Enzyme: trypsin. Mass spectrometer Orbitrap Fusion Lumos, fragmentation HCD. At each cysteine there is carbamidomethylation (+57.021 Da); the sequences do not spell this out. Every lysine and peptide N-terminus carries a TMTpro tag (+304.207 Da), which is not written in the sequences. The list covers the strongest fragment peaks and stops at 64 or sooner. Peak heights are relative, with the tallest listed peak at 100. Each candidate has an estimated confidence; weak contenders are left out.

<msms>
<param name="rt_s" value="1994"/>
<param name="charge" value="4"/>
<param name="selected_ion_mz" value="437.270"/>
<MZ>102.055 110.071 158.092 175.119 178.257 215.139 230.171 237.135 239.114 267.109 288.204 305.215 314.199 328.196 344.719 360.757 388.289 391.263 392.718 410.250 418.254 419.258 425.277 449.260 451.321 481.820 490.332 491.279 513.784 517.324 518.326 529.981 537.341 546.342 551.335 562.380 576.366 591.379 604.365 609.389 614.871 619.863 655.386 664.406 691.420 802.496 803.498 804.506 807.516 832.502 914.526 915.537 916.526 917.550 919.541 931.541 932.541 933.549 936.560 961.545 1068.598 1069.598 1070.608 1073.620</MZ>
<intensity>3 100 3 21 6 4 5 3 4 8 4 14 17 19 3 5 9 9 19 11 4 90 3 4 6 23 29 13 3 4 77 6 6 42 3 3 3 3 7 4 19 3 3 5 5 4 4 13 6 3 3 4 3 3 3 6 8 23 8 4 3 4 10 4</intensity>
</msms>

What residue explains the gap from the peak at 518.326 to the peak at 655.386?
The gap amounts to 137.060; the matching residue is histidine (H) at residue mass 137.059.

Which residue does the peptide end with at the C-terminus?
R = arginine.

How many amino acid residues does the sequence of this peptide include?
It has 9 residues.

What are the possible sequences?
NVHELEKIR, very strong

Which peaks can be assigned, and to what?
E immonium = 102.055, H immonium = 110.071, y1-17 = 158.092, y1 = 175.119, internal-VH = 237.135, internal-HE-28 = 239.114, internal-HE = 267.109, y2 = 288.204, tag ion = 305.215, b3^2 = 328.196, y3^2 = 360.757, a1 = 391.263, b4^2 = 392.718, y7^3 = 410.250, b1 = 419.258, y4^2 = 425.277, b5^2 = 449.260, y5^2 = 481.820, a2 = 490.332, b6^2 = 513.784, b2 = 518.326, y6-18^2 = 537.341, y6^2 = 546.342, y7^2 = 614.871, b3 = 655.386, y8^2 = 664.406

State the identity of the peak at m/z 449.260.
It is b5^2 at m/z 449.260: the first 5 residues (NVHEL), charge 2+.

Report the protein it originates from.
Myosin-6 (Myh6, Q02566), residues 1524 to 1532.

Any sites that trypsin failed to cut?
Number missed: 1, directly after K7.